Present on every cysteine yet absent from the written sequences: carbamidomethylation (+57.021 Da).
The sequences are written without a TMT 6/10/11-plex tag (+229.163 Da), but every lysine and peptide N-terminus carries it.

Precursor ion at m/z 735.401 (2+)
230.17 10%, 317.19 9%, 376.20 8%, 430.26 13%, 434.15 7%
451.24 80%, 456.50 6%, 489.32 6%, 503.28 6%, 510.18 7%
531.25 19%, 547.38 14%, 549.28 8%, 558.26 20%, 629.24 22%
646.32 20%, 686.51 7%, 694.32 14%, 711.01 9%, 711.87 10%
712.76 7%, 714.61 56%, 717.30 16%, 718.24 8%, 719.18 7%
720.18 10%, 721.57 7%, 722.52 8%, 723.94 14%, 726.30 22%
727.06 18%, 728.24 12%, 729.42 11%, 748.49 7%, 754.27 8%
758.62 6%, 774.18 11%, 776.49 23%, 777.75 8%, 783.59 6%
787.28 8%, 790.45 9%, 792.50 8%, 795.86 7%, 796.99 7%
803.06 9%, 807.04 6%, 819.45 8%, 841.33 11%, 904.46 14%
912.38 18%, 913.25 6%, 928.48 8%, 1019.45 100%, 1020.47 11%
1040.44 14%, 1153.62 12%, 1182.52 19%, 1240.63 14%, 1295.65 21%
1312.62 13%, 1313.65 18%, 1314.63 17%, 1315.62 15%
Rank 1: SLQAFQDYIR
Match confidence: 0.99
Modified residues: only the fixed ones
Formula: C64[13C]4H105N16[15N]O19
Theoretical neutral mass: 1468.7877 Da
Cleavages seen: 9 of 9
Source protein: Antiviral innate immune response receptor RIG-I (RIGI, O95786)
Organism: Homo sapiens
Neutral mass: 1468.787 Da
Fragment annotation:
230.17 10% (none), 317.19 9% (b_1), 376.20 8% (none), 430.26 13% (b_2), 434.15 7% (y_3-NH3)
451.24 80% (y_3), 456.50 6% (none), 489.32 6% (none), 503.28 6% (none), 510.18 7% (none)
531.25 19% (none), 547.38 14% (none), 549.28 8% (y_4-NH3), 558.26 20% (b_3), 629.24 22% (b_4)
646.32 20% (none), 686.51 7% (none), 694.32 14% (y_5), 711.01 9% (none), 711.87 10% (none)
712.76 7% (none), 714.61 56% (none), 717.30 16% (none), 718.24 8% (none), 719.18 7% (none)
720.18 10% (none), 721.57 7% (none), 722.52 8% (none), 723.94 14% (none), 726.30 22% (parent-H2O++)
727.06 18% (none), 728.24 12% (none), 729.42 11% (none), 748.49 7% (a_5), 754.27 8% (none)
758.62 6% (none), 774.18 11% (none), 776.49 23% (b_5), 777.75 8% (none), 783.59 6% (none)
787.28 8% (none), 790.45 9% (none), 792.50 8% (none), 795.86 7% (none), 796.99 7% (none)
803.06 9% (none), 807.04 6% (none), 819.45 8% (none), 841.33 11% (y_6), 904.46 14% (b_6)
912.38 18% (y_7), 913.25 6% (y_7 isotope), 928.48 8% (none), 1019.45 100% (b_7), 1020.47 11% (b_7 isotope)
1040.44 14% (y_8), 1153.62 12% (y_9), 1182.52 19% (b_8), 1240.63 14% (none), 1295.65 21% (b_9)
1312.62 13% (none), 1313.65 18% (none), 1314.63 17% (none), 1315.62 15% (none)

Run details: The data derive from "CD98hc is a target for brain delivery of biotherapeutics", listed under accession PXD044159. Sample organism: Homo sapiens. Digestion: trypsin. Setup: Orbitrap Fusion, CID. Low-resolution MS/MS; allow 0.5 m/z on fragment masses.